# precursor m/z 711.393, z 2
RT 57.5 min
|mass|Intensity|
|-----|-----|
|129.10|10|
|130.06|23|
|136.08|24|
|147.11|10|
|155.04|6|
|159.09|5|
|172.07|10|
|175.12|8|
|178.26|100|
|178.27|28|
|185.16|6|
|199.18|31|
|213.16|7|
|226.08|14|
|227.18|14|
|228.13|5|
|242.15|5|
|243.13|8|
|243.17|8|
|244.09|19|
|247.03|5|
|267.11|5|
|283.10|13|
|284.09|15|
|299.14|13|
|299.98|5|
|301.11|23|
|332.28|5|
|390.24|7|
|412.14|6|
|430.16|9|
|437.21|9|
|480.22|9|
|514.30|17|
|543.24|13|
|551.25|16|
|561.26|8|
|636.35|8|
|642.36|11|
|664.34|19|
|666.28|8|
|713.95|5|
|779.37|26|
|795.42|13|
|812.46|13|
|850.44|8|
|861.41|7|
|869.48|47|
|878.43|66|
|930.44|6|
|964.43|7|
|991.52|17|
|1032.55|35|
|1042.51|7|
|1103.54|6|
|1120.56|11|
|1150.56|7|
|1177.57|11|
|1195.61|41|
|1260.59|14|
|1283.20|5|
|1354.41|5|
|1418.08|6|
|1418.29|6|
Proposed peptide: LIYYGGIQPEIR (confidence 0.99)
Modifications: none
Formula: C67H104N16O18
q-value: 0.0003
Precursor neutral mass: 1420.771 Da
What each peak is:
175.12: y1
514.30: y4
642.36: y5
812.46: y7
869.48: y8
1032.55: y9
1195.61: y10
227.18: b2
390.24: b3
199.18: a2
228.13: internal-GGI
136.08: imm. Y

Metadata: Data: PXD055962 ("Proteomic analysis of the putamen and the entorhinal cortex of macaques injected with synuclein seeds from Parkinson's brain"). Conditions of this sample: organism: Papio (baboon). Enzymatic digestion was performed using trypsin. MS instrument: Orbitrap Fusion Lumos | fragmentation: HCD.